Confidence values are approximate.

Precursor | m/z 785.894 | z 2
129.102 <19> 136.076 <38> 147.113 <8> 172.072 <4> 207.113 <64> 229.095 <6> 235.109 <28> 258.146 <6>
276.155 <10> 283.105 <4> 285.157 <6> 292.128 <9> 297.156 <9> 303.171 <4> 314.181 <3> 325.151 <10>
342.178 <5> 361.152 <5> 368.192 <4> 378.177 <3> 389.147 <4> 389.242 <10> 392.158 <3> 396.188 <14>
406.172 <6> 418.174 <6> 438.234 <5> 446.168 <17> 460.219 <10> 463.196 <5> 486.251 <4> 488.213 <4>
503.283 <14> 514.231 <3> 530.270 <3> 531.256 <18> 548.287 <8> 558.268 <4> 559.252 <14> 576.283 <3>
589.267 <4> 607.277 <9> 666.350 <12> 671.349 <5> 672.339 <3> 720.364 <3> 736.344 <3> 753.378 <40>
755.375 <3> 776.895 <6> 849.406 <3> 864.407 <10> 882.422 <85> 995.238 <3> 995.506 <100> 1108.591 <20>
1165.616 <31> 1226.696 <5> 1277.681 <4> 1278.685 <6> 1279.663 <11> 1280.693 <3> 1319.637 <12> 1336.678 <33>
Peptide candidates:
  AYGNGLIESYNLEK	near certain, 99%
Modified residues: none
Bonds covered: 12 of 13
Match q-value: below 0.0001
From protein: Pyruvate synthase subunit PorA (porA, Q6LX47)
Residues: 250-263
Protein's organism: Methanococcus maripaludis
Precursor neutral mass: 1569.773 Da
Order not shown by the fragments: A1-Y2
Assignments: y1+ at 147.11, y2+ at 276.16, y3+ at 389.24, y4+ at 503.28, y5+ at 666.35, y6+ at 753.38, y7+ at 882.42, y8+ at 995.51, y9+ at 1108.59, y10+ at 1165.62, y11+ at 1279.66, y12+ at 1336.68, b2+ at 235.11, b3+ at 292.13, b4+ at 406.17, b5+ at 463.20, b6+ at 576.28, y1-H2O+ at 129.10, y2-H2O+ at 258.15, y4-NH3+ at 486.25, y6-NH3+ at 736.34, y7-H2O+ at 864.41, y12-NH3+ at 1319.64, b4-NH3+ at 389.15, b5-NH3+ at 446.17, b6-H2O+ at 558.27, b6-NH3+ at 559.25, b7-H2O+ at 671.35, b7-NH3+ at 672.34, a2+ at 207.11, a4+ at 378.18, a6+ at 548.29, p-H2O++ at 776.90, int. GN at 172.07, int. GNG at 229.10, int. NGL at 285.16, int. GNGL at 342.18, int. YGNG at 392.16, imm Y at 136.08

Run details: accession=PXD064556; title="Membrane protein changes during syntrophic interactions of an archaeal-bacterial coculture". The study covers Nitratidesulfovibrio vulgaris str. Hildenborough and Methanococcus maripaludis S2. Sample details: treatment: monoculture; material: whole cells; medium: CCMA medium, anaerobic, 37 °C; time: stationary phase. Proteins were digested with trypsin. Acquisition: HCD on Orbitrap Exploris 480.